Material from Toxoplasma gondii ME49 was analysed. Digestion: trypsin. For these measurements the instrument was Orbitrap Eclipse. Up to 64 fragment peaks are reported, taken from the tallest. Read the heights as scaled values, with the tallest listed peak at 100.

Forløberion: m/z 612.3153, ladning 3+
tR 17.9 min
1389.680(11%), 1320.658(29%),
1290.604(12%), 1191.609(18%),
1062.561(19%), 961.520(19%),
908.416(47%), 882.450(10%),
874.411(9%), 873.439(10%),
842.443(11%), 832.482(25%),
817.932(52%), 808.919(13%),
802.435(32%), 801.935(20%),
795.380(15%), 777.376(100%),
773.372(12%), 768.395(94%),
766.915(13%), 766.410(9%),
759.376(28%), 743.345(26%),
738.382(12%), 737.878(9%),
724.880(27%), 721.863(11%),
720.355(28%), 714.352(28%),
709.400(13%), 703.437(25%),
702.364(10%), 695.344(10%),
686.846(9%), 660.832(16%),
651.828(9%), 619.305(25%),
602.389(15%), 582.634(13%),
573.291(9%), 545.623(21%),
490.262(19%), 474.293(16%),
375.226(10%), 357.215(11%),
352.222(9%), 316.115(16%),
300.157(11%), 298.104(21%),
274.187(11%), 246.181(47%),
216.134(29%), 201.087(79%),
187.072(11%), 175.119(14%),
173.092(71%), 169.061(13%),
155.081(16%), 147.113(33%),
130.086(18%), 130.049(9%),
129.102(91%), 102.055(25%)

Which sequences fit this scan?
AEVSKEETEETKVEVK (secure, 99%)

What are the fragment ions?
147.113 -> y1 | 246.181 -> y2 | 375.226 -> y3 | 474.293 -> y4 | 602.389 -> y5 | 703.437 -> y6 | 352.222 -> y6++ | 832.482 -> y7 | 961.520 -> y8 | 1062.561 -> y9 | 1191.609 -> y10 | 1320.658 -> y11 | 660.832 -> y11++ | 724.880 -> y12++ | 768.395 -> y13++ | 817.932 -> y14++ | 545.623 -> y14+++ | 882.450 -> y15++ | 201.087 -> b2 | 300.157 -> b3 | 773.372 -> b7 | 874.411 -> b8 | 795.380 -> b14++ | 129.102 -> y1-H2O | 130.086 -> y1-NH3 | 357.215 -> y3-H2O | 651.828 -> y11-H2O++ | 808.919 -> y14-H2O++ | 873.439 -> y15-H2O++ | 721.863 -> b13-H2O++ | 173.092 -> a2 | 216.134 -> SK internal | 102.055 -> immonium E